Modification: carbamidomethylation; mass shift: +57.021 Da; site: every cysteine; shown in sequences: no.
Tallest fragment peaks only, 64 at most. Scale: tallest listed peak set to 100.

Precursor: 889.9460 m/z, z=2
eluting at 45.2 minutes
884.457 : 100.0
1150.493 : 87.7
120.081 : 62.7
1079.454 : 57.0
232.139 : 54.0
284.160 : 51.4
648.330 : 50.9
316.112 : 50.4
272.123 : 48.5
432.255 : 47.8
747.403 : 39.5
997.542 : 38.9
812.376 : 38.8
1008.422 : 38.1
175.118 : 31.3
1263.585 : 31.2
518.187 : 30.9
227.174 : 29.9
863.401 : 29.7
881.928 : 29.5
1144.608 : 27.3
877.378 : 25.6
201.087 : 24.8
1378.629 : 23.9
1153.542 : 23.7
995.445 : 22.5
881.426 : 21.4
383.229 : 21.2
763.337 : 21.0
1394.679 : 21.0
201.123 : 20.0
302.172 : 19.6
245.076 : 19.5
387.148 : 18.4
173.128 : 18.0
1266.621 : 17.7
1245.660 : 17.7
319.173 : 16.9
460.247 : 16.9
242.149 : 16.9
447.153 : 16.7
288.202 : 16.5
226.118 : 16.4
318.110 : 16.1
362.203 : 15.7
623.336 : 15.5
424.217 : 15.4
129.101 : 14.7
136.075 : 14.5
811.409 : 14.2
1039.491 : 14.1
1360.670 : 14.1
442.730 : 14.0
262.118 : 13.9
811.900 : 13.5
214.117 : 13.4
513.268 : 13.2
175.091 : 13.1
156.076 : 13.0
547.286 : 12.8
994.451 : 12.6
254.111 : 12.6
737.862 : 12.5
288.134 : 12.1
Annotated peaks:
| m/z | ion |
|---|---|
| 120.08 | imm F |
| 272.12 | b3+ |
| 812.38 | y8+ |
| 881.93 | prec-NH3++ iso1 |
| 201.09 | b2+ |
| 1153.54 | y11+ |
| 881.43 | prec-NH3++ |
| 1394.68 | y14+ |
| 201.12 | y2-NH3+ |
| 1266.62 | y12+ |
| 242.15 | internal-ALG |
| 362.20 | y4+ |
| 424.22 | b5-H2O+ |
| 129.10 | y1-H2O+ |
| 1039.49 | y10+ |
| 513.27 | b6+ |
| 254.11 | b3-H2O+ |
Assignment: EAALGALNNISSFEGSAK
Posterior probability: 90%
Next best: n/a
Modified residues: none
Theoretical neutral mass: 1777.8846 Da
Error: -4.0 ppm
Cleavages seen: 8 of 17
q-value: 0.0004
Precursor neutral mass: 1777.877 Da
Stretches of unproven order: E1-A2, G5-A6, N9-I10, S11-E14, G15-K18
Probably co-isolated: AMDEAIAAMNGMDLDGR/2 at m/z 890.89, with y1+ 175.12, y2+ 232.14, b3+ 318.11, b4+ 447.15, y4+ 460.25, b5+ 518.19, y7+ 763.34, y8+ 877.38, y9+ 1008.42, y10+ 1079.45, y11+ 1150.49, y12+ 1263.59

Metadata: Organism: Arabidopsis thaliana. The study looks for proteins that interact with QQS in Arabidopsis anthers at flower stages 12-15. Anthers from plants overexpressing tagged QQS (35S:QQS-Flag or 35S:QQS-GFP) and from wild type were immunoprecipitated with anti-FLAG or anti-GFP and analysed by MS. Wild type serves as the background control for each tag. Sample conditions: material: anthers; time: flower stage 12-15; genotype: QQS overexpression (35S:QQS-GFP); extract: anti-GFP immunoprecipitation. The protease here was trypsin. Mass spectrometer LTQ, fragmentation HCD.